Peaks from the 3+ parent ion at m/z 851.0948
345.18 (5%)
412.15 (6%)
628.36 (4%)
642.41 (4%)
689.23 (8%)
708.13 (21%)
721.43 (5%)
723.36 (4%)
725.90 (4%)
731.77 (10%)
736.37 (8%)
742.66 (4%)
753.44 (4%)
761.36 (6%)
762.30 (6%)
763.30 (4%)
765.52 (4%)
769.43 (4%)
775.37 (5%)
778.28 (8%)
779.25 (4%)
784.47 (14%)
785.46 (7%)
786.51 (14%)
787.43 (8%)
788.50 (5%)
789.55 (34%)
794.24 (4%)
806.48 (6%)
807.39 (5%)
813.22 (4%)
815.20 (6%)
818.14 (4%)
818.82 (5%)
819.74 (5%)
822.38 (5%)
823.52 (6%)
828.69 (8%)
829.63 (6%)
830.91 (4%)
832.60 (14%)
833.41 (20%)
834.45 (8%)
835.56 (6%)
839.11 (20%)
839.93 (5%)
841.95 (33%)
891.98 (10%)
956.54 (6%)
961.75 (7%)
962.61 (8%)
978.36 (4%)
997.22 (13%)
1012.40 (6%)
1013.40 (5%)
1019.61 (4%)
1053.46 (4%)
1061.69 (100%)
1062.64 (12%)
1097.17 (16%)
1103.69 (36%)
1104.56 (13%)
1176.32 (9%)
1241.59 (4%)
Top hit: GTAEAPLENGGGGDSGAGALERGVAPIK, probable
Modifications: none; Formula: C106H175N33O40; Backbone bonds with an ion: 7 of 27; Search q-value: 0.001; Specificity: one end was not made by the enzyme
Ion assignments:
345.18 (5%) = ?
412.15 (6%) = b5-H2O+
628.36 (4%) = ?
642.41 (4%) = ?
689.23 (8%) = ?
708.13 (21%) = y23+++
721.43 (5%) = ?
723.36 (4%) = ?
725.90 (4%) = ?
731.77 (10%) = y24+++
736.37 (8%) = ?
742.66 (4%) = ?
753.44 (4%) = ?
761.36 (6%) = ?
762.30 (6%) = ?
763.30 (4%) = ?
765.52 (4%) = ?
769.43 (4%) = ?
775.37 (5%) = ?
778.28 (8%) = y17++
779.25 (4%) = ?
784.47 (14%) = ?
785.46 (7%) = ?
786.51 (14%) = ?
787.43 (8%) = ?
788.50 (5%) = ?
789.55 (34%) = ?
794.24 (4%) = ?
806.48 (6%) = y18++
807.39 (5%) = ?
813.22 (4%) = ?
815.20 (6%) = ?
818.14 (4%) = ?
818.82 (5%) = ?
819.74 (5%) = ?
822.38 (5%) = ?
823.52 (6%) = ?
828.69 (8%) = ?
829.63 (6%) = ?
830.91 (4%) = ?
832.60 (14%) = ?
833.41 (20%) = ?
834.45 (8%) = ?
835.56 (6%) = ?
839.11 (20%) = ?
839.93 (5%) = ?
841.95 (33%) = b20++
891.98 (10%) = y20++
956.54 (6%) = y21++
961.75 (7%) = ?
962.61 (8%) = ?
978.36 (4%) = ?
997.22 (13%) = b11+
1012.40 (6%) = ?
1013.40 (5%) = ?
1019.61 (4%) = ?
1053.46 (4%) = ?
1061.69 (100%) = y23++
1062.64 (12%) = ?
1097.17 (16%) = y24++
1103.69 (36%) = ?
1104.56 (13%) = ?
1176.32 (9%) = ?
1241.59 (4%) = ?

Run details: Spectra from Orbitrap Fusion ETD, fragmentation method CID. MS2 resolution: low (0.5 m/z tolerance). These are synthetic peptides, not a digest.